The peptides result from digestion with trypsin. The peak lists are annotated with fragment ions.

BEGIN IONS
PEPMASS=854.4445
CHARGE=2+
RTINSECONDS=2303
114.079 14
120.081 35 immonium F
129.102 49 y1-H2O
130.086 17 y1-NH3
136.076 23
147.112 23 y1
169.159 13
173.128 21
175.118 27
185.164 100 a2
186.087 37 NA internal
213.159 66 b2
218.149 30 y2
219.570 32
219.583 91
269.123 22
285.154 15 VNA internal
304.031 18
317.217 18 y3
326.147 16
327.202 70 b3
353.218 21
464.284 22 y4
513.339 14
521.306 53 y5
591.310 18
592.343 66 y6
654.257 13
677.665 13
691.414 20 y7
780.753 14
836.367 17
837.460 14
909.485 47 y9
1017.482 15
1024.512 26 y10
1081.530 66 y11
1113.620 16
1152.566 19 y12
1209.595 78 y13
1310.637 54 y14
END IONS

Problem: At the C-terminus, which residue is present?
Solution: Lysine, written K.

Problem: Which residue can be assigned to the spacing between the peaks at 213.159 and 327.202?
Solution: Spacing 114.043 -> asparagine (N), residue mass 114.043.

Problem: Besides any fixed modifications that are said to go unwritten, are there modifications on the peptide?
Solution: Modifications to report: none.

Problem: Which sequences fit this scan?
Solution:
1) LVNATGAGDSMVAGFVAK (99%)

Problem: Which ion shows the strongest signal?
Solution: At m/z 185.164: a2, corresponding to the first 2 residues (LV), charge 1+, minus CO.